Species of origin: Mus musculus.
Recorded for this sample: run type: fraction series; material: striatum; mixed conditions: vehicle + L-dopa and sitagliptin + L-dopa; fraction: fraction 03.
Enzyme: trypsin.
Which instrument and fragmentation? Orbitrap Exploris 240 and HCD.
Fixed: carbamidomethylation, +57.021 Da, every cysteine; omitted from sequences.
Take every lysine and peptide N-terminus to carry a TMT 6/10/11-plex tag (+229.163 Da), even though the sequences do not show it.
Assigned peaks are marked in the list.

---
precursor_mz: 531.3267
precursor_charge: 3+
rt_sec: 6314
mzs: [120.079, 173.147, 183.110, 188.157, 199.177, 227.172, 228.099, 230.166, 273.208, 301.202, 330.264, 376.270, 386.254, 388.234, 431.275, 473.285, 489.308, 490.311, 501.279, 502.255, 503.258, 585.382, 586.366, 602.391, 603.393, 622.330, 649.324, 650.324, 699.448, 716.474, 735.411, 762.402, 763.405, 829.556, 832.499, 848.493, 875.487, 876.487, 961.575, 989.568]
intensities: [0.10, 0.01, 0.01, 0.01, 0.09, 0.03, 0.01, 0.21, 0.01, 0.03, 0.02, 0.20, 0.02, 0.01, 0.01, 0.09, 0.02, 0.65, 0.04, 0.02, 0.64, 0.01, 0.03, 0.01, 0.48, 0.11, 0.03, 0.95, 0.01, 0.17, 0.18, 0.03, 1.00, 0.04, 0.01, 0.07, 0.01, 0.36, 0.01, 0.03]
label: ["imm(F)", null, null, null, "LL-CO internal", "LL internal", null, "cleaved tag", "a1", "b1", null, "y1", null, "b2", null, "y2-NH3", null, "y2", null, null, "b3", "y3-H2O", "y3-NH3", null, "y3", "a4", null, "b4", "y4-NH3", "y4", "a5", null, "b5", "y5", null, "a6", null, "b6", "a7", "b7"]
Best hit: ASDFLLLLNK
Probability correct: 0.99
Mods: only the fixed ones; Chemical formula: C69[13C]8H128N14[15N]2O19; Precursor error: -10.5 ppm; Species: Mus musculus; Observed mass: 1590.958 Da; Residues the ladder does not order: none